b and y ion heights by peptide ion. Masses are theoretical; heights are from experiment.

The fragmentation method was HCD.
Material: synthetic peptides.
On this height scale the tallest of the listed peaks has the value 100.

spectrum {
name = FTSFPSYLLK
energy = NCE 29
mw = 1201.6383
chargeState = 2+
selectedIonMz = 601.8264
Ion m/z,INTENSITY,Ion
147.113,5.00,y1
249.123,36.01,b2
260.197,4.00,y2
336.155,5.00,b3
360.718,16.00,y6^2
373.281,6.00,y3
434.252,3.00,y7^2
528.292,2.00,y9^2
536.344,4.00,y4
623.376,4.00,y5
720.429,97.02,y6
867.497,25.00,y7
954.529,100.00,y8
1055.577,21.00,y9
}

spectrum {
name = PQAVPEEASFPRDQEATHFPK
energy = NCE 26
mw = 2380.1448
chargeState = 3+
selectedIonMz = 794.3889
Ion m/z,INTENSITY,Ion
147.113,3.39,y1
226.119,20.34,b2
244.166,10.17,y2
297.156,27.12,b3
391.234,3.39,y3
396.224,28.81,b4
780.384,3.39,y13^2
815.902,3.39,y14^2
880.424,3.39,y15^2
993.471,100.00,y17^2
995.966,3.39,b18^2
1043.005,11.87,y18^2
1069.500,6.78,b19^2
1078.524,25.42,y19^2
1142.553,3.39,y20^2
}

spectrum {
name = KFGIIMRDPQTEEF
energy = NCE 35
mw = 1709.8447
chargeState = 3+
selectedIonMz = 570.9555
Ion m/z,INTENSITY,Ion
166.086,100.00,y1
276.171,6.00,b2
295.129,4.00,y2
333.192,2.00,b3
446.276,5.00,b4
481.268,8.00,b8^2
529.794,2.00,b9^2
559.360,2.00,b5
593.824,10.00,b10^2
644.348,6.00,b11^2
708.869,8.00,b12^2
773.390,4.00,b13^2
961.529,5.00,b8
}

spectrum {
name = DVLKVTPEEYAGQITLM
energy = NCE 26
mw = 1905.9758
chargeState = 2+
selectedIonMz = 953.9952
Ion m/z,INTENSITY,Ion
150.058,7.00,y1
215.103,10.00,b2
263.142,33.01,y2
328.187,11.00,b3
364.190,23.00,y3
456.282,10.00,b4
477.274,12.00,y4
506.271,5.00,b9^2
555.350,30.00,b5
587.803,20.00,b10^2
605.333,3.00,y5
623.322,32.01,b11^2
651.832,13.00,b12^2
656.398,100.00,b6
662.354,5.00,y6
715.862,31.01,b13^2
733.391,5.00,y7
753.451,2.00,b7
772.404,33.01,b14^2
822.928,37.99,b15^2
846.948,1.00,y15^2
879.470,9.00,b16^2
882.493,6.00,b8
896.455,5.00,y8
1011.536,20.00,b9
1174.599,16.00,b10
1245.636,14.00,b11
1251.593,14.00,y11
1302.658,5.00,b12
}

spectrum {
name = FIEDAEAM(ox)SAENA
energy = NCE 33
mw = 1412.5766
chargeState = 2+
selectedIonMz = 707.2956
Ion m/z,INTENSITY,Ion
204.098,100.00,y2
261.160,99.02,b2
333.140,15.00,y3
390.202,23.00,b3
505.229,25.00,b4
576.266,18.99,b5
705.309,35.01,b6
776.346,54.98,b7
923.382,14.00,b8
1010.414,12.00,b9
}

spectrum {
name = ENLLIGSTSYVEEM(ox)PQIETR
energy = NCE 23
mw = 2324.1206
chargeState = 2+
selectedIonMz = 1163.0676
Ion m/z,INTENSITY,Ion
276.167,15.38,y2
357.177,30.76,b3
405.209,38.45,y3
470.261,46.14,b4
583.345,46.14,b5
743.405,100.00,y6
890.440,38.45,y7
928.441,23.07,y16^2
1019.483,23.07,y8
1148.525,53.86,y9
1177.610,15.38,b11
1247.594,46.14,y10
1497.689,23.07,y12
1582.730,15.38,b14
1742.790,23.07,y15
}

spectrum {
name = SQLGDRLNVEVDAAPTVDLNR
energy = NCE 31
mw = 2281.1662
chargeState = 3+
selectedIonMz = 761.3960
Ion m/z,INTENSITY,Ion
175.119,7.00,y1
216.098,25.00,b2
289.162,2.00,y2
329.182,5.00,b3
402.246,17.00,y3
407.725,22.00,y7^2
442.733,3.00,b8^2
492.267,4.00,b9^2
517.273,8.00,y4
556.788,8.00,b10^2
606.323,1.00,b11^2
616.341,11.00,y5
650.331,2.00,y12^2
657.331,3.00,b6
663.836,7.00,b12^2
699.355,2.00,b13^2
717.389,13.00,y6
770.416,4.00,b7
814.442,100.00,y7
883.458,2.00,b17^2
884.458,10.00,b8
885.479,18.01,y8
891.479,2.00,y16^2
956.516,15.00,y9
977.503,11.00,y18^2
983.527,10.00,b9
1034.045,12.00,y19^2
1071.543,14.00,y10
1112.569,24.00,b10
1170.611,6.00,y11
1211.638,3.00,b11
1299.654,2.00,y12
1326.665,9.00,b12
1397.702,4.00,b13
1398.722,3.00,y13
1468.739,10.00,b14
}

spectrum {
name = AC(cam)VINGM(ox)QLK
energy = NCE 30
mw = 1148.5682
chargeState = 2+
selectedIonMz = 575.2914
Ion m/z,INTENSITY,Ion
147.113,9.00,y1
232.075,100.00,b2
260.197,4.00,y2
331.143,49.00,b3
388.255,4.00,y3
444.228,4.00,b4
535.291,4.00,y4
539.773,5.00,y9^2
592.312,21.00,y5
706.355,56.98,y6
819.439,77.98,y7
918.508,58.01,y8
}

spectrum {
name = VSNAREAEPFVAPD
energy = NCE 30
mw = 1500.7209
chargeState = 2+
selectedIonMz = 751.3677
Ion m/z,INTENSITY,Ion
231.098,100.00,y2
302.135,24.00,y3
429.209,1.00,b8^2
477.736,9.00,b9^2
551.270,10.00,b10^2
600.804,6.00,b11^2
601.296,3.00,y11^2
636.323,4.00,b12^2
645.324,2.00,y6
728.369,2.00,b7
857.411,18.01,b8
1101.532,13.00,b10
1200.601,20.00,b11
1201.585,10.00,y11
1271.638,50.00,b12
}

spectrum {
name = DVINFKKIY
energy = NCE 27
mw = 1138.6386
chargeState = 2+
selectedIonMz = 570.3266
Ion m/z,INTENSITY,Ion
182.081,33.01,y1
215.103,64.99,b2
295.165,20.00,y2
328.187,17.00,b3
406.737,16.00,y6^2
423.260,18.01,y3
442.230,10.00,b4
463.279,100.00,y7^2
479.790,52.98,b8^2
512.813,21.00,y8^2
551.355,16.00,y4
589.298,11.00,b5
698.424,21.00,y5
717.393,3.00,b6
812.466,58.98,y6
845.488,35.01,b7
925.551,37.01,y7
958.572,24.00,b8
}

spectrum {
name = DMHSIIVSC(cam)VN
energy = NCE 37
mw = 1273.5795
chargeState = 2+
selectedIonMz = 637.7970
Ion m/z,INTENSITY,Ion
133.061,91.02,y1
232.129,18.99,y2
349.171,3.00,b6^2
384.134,42.99,b3
392.160,3.00,y3
398.705,4.00,b7^2
442.221,2.00,b8^2
471.166,68.99,b4
584.250,70.02,b5
697.334,100.00,b6
796.402,27.00,b7
883.434,5.00,b8
1043.465,2.00,b9
}

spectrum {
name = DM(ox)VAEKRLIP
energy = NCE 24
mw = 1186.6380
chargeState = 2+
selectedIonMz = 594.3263
Ion m/z,INTENSITY,Ion
116.071,6.00,y1
229.155,1.00,y2
263.070,11.00,b2
362.138,5.00,b3
433.175,3.00,b4
463.295,3.00,y8^2
480.253,3.00,b8^2
498.340,2.00,y4
536.795,100.00,b9^2
626.435,3.00,y5
755.477,2.00,y6
826.515,5.00,y7
925.583,3.00,y8
1072.582,4.00,b9
}

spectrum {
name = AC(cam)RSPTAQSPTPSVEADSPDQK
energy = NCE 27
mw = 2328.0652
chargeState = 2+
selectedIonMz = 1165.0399
Ion m/z,INTENSITY,Ion
275.171,60.01,y2
487.251,39.99,y4
574.283,100.00,y5
959.436,20.00,b9
1157.537,60.01,b11
1172.543,20.00,y11
1755.797,39.99,b17
}

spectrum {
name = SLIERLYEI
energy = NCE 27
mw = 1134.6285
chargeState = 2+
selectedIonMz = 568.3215
Ion m/z,INTENSITY,Ion
132.102,25.00,y1
201.123,39.99,b2
261.145,7.00,y2
314.207,4.00,b3
356.721,2.00,b6^2
424.208,2.00,y3
438.253,2.00,b7^2
468.263,4.00,y7^2
502.774,3.00,b8^2
599.351,8.00,b5
693.393,10.00,y5
712.435,18.01,b6
822.436,49.00,y6
875.499,42.99,b7
935.520,100.00,y7
1004.541,48.00,b8
1048.604,2.00,y8
}